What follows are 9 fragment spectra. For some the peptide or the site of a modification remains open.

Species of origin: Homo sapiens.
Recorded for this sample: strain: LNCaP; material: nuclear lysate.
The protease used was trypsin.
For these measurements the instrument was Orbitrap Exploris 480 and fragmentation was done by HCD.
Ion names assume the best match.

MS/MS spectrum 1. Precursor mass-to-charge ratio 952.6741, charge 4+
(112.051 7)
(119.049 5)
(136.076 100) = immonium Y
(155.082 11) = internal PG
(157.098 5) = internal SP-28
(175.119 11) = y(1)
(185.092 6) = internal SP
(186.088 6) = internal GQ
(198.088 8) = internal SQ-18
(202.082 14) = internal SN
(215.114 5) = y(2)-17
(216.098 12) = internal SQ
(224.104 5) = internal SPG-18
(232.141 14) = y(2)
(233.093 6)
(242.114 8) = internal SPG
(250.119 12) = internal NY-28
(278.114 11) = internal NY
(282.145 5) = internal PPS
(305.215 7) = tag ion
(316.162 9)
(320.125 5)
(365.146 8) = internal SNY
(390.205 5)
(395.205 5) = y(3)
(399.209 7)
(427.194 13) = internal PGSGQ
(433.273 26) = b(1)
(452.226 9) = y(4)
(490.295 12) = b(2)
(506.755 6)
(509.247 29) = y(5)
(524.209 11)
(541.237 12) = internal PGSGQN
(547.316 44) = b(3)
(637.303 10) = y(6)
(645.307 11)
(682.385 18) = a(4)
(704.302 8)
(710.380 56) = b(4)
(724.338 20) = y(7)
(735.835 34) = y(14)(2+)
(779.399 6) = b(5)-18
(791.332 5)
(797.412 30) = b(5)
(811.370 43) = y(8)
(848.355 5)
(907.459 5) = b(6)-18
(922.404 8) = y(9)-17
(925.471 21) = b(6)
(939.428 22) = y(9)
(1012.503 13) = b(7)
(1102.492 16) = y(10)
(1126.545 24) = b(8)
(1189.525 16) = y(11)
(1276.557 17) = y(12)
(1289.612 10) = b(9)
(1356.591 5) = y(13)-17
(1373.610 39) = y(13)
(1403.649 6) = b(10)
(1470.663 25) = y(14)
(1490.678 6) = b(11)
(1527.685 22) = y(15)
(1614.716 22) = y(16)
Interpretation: (tmtpro)-QGGYSQSNYNSPGSGQNYSGPPSSYQSSQGGYGR 0.99
Modified residues: a TMTpro tag on the N-terminus
Calculated mass: 3806.6754 Da
Intensity explained: 91%

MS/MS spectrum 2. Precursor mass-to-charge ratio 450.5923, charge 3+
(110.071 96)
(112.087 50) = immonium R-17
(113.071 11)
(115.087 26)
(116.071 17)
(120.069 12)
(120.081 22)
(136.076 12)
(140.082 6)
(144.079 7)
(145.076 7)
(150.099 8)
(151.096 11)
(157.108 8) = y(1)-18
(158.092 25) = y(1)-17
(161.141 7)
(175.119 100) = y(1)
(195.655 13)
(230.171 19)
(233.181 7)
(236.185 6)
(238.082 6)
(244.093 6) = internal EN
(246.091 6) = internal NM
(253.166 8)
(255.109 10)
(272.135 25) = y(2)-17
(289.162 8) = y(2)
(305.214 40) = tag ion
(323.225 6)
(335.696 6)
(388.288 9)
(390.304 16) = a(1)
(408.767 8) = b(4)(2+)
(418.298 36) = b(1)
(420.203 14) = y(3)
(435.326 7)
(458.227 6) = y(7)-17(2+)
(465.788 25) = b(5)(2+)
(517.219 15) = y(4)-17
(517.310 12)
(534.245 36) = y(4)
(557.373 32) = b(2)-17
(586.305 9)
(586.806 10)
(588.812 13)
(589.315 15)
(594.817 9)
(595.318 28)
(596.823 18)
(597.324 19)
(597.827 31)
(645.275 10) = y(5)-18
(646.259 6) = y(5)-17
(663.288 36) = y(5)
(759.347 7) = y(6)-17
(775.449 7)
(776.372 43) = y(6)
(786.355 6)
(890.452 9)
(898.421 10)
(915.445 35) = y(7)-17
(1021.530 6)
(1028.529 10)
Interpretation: (tmtpro)-IRIENMNR 0.99
Modified residues: a TMTpro tag on the N-terminus
Calculated mass: 1348.7570 Da
Intensity explained: 52%

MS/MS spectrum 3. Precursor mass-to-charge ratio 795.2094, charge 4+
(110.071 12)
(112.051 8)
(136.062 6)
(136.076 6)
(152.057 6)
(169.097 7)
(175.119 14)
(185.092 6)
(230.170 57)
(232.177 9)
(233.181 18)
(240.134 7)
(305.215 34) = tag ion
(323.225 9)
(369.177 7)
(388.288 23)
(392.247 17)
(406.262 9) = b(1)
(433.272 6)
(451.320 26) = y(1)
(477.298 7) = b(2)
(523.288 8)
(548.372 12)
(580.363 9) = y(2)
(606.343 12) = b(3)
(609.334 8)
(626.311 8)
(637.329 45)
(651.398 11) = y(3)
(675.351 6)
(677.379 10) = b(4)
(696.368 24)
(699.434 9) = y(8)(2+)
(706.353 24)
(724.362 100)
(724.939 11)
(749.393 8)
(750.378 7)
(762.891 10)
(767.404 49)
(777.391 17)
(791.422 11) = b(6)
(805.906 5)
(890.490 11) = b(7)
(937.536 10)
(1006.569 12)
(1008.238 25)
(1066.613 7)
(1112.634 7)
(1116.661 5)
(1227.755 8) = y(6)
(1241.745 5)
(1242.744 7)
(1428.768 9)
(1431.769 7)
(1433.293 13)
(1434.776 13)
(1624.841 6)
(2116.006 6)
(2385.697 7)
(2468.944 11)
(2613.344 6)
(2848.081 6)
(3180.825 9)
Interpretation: (tmtpro)-TAEAGGVTGK(tmtpro)GQDGIGSK(tmtpro)AEK(tmtpro) 0.90
Modified residues: a TMTpro tag on the N-terminus, a TMTpro tag on K10, a TMTpro tag on K18 and a TMTpro tag on K21
Calculated mass: 3176.8147 Da
Intensity explained: 18%

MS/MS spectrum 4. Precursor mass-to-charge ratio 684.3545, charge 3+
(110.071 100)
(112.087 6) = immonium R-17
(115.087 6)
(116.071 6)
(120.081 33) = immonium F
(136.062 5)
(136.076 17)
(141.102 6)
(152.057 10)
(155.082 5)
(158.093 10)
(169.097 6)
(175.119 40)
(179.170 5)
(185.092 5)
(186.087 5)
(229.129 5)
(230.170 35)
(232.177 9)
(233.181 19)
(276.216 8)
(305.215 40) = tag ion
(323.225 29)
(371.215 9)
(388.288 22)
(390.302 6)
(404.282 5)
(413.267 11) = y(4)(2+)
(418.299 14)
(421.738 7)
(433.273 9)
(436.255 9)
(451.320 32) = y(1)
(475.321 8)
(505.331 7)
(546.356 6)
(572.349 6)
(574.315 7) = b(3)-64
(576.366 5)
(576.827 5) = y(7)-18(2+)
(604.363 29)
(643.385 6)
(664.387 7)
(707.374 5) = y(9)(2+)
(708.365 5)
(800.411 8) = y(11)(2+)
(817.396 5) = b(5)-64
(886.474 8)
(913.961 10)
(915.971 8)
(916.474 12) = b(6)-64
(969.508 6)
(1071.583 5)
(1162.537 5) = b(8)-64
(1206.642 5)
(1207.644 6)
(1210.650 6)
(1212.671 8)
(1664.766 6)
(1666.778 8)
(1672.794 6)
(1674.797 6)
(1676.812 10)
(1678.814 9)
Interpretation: (tmtpro)-M(ox)ADNEVMDAFRK(tmtpro) 0.70 / (tmtpro)-MADNEVM(ox)DAFRK(tmtpro) 0.10

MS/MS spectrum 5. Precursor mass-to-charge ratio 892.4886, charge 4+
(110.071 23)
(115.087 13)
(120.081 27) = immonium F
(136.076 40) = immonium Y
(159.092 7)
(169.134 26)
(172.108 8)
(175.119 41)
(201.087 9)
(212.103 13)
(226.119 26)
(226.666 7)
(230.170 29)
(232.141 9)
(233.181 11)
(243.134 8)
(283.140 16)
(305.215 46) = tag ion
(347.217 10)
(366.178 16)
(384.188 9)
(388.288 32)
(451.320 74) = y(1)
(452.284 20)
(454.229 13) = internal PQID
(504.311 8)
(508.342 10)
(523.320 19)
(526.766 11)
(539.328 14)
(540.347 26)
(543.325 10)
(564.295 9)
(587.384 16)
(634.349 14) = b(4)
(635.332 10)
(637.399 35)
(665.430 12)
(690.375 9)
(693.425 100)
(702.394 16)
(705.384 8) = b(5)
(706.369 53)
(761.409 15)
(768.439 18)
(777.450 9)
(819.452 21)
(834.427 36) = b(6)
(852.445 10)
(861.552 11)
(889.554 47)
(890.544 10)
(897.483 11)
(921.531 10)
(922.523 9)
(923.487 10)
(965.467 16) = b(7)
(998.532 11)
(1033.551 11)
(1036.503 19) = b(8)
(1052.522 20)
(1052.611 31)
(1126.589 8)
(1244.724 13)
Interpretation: (tmtpro)-GGTNAEMAPQIDYTVM(ox)VFK(tmtpro)PIVEK(tmtpro) 0.90
Modified residues: a TMTpro tag on the N-terminus, oxidation on M16, a TMTpro tag on K19 and a TMTpro tag on K24
Calculated mass: 3565.9346 Da
Intensity explained: 23%

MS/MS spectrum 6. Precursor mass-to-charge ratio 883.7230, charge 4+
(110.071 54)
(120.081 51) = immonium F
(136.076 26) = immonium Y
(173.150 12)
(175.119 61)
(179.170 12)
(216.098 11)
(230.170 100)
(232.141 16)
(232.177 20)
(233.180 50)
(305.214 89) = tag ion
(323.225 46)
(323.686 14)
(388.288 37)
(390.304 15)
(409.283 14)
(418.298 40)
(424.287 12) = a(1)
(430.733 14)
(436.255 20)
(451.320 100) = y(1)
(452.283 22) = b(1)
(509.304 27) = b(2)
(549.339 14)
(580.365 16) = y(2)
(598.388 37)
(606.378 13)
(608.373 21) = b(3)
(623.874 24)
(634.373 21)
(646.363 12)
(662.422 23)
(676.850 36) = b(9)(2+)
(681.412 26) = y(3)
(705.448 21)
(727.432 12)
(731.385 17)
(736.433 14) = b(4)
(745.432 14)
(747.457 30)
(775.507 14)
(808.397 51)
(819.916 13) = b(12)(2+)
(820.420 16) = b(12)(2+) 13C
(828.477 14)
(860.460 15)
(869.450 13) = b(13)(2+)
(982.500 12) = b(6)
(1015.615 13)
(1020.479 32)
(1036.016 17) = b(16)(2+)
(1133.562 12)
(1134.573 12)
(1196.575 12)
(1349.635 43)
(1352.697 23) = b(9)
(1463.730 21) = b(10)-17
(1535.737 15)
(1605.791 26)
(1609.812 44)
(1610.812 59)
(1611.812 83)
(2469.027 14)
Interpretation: (tmtpro)-FGVQMDRVDQSAVGFEYQGK(tmtpro)TEK(tmtpro) 0.99
Modified residues: a TMTpro tag on the N-terminus, a TMTpro tag on K20 and a TMTpro tag on K23
Calculated mass: 3530.8649 Da
Intensity explained: 31%

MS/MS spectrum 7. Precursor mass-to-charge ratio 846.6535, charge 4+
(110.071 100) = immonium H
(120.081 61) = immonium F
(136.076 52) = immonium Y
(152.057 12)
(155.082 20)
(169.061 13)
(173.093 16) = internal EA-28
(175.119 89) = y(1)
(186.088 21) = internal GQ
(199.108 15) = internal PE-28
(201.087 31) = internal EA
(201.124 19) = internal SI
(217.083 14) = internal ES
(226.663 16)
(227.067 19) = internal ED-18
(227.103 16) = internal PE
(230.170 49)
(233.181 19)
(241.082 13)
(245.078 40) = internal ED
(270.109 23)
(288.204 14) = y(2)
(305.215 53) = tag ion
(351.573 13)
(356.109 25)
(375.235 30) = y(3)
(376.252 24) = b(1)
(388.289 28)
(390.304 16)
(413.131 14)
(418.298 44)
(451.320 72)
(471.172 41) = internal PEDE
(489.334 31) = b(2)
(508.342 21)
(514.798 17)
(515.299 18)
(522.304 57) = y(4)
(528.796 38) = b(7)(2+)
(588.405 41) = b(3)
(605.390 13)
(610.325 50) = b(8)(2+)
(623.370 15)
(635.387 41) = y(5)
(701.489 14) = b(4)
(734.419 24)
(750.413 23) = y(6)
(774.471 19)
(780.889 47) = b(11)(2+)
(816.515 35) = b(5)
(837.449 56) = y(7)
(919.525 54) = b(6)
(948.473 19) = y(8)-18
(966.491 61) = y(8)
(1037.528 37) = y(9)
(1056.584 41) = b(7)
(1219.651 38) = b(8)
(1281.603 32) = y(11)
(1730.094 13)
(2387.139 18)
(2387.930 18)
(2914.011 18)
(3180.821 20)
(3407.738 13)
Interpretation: (tmtpro)-ALVLDCHYPEDEVGQEDEAESDIFSIR 0.99
Modified residues: a TMTpro tag on the N-terminus
Calculated mass: 3382.5836 Da
Intensity explained: 69%

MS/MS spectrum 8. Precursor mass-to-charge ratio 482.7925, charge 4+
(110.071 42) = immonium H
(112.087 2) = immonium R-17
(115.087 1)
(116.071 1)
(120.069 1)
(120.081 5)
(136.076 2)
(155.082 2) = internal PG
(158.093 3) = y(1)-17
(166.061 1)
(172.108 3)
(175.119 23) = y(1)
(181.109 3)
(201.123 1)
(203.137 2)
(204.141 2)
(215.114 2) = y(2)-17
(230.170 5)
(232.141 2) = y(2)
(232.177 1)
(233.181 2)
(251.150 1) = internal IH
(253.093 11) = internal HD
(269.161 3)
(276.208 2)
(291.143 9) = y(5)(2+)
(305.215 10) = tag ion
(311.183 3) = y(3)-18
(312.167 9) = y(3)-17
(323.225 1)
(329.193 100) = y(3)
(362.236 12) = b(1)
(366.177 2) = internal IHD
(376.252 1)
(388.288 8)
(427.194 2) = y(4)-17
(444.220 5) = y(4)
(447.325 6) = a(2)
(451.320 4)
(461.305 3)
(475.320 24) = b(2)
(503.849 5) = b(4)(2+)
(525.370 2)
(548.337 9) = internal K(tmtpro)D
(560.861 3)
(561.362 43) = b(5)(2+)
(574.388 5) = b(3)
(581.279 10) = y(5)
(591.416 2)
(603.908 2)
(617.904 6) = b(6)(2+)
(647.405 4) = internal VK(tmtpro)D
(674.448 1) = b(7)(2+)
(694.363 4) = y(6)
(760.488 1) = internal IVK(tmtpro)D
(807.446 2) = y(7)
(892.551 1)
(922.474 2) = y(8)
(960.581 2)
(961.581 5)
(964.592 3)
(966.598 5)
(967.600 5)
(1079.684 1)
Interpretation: (tmtpro)-GIVK(tmtpro)DIIHDPGR 0.99
Modified residues: a TMTpro tag on the N-terminus and a TMTpro tag on K4
Calculated mass: 1927.1500 Da
Intensity explained: 81%

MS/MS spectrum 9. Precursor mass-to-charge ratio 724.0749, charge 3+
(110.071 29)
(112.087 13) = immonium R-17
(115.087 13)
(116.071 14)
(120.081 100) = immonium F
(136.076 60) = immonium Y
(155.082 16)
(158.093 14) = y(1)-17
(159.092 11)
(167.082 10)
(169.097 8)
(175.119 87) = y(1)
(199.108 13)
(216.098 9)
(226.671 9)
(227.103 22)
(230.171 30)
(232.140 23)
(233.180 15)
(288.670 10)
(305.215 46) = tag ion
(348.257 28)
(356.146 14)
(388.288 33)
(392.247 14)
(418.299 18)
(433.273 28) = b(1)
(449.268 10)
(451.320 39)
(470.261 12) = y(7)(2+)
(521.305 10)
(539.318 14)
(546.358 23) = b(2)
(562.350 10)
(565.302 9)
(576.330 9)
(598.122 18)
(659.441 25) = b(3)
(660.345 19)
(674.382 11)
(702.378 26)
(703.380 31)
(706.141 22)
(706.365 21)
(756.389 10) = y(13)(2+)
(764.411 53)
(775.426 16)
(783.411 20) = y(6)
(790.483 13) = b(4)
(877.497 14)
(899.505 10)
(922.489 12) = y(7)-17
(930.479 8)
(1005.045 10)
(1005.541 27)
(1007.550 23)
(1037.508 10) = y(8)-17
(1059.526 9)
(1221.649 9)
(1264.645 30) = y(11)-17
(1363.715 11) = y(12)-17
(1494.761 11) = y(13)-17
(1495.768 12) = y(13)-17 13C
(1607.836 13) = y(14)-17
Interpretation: (tmtpro)-QLLMVGGLDRYFQVAR 0.90
Modified residues: a TMTpro tag on the N-terminus
Calculated mass: 2169.2053 Da
Intensity explained: 42%